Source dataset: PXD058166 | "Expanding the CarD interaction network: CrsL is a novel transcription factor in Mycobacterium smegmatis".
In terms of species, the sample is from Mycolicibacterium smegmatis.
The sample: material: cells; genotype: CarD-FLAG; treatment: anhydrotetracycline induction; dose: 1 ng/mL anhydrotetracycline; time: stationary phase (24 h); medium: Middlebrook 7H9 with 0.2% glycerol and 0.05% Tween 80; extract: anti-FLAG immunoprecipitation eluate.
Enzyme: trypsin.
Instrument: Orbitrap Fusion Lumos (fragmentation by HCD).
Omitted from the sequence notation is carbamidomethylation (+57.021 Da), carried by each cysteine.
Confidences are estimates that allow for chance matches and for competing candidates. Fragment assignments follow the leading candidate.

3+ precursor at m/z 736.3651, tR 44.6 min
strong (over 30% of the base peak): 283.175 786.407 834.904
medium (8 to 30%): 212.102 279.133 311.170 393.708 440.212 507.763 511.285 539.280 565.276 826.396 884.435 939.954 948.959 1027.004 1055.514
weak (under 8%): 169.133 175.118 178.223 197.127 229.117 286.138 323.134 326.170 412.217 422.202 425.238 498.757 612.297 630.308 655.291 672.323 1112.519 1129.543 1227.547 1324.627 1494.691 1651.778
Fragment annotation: y1 (175.118) | y6 (786.407) | y6 2+ (393.708) | y8 2+ (507.763) | y9 (1129.543) | y9 2+ (565.276) | y11 2+ (672.323) | y14 2+ (834.904) | y15 2+ (884.435) | y16 2+ (948.959) | y18 2+ (1027.004) | y19 2+ (1055.514) | b3 (212.102) | b4 (311.170) | b5 (440.212) | b6 (539.280) | y8-H2O 2+ (498.757) | y9-NH3 (1112.519) | y10-NH3 (1227.547) | y14-NH3 (1651.778) | y14-NH3 2+ (826.396) | y16-H2O 2+ (939.954) | b5-H2O (422.202) | a4 (283.175) | a5 (412.217) | a6 (511.285) | internal VP-CO (169.133) | internal VP (197.127) | internal VE (229.117) | internal GVE (286.138) | internal EVP (326.170) | internal VEVP (425.238) | internal PVEVDD (655.291)
Suggested sequence: PGGVEVPVEVDDIDHFGNRR (very strong, 99%)
Modified residues: none; Chemical formula: C95H147N29O32; Precursor mass error: -1.5 ppm; Explained intensity: 94%; Backbone bonds with an ion: 11 of 19; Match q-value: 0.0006; From protein: DNA-directed RNA polymerase subunit beta (rpoB, P60281); Position in protein: 349-368; Species: Mycolicibacterium smegmatis; Observed mass: 2206.073 Da; Termini: one end was not made by the enzyme; Order taken from the database: P7-E9, V10-D11, I13-D14, H15-R19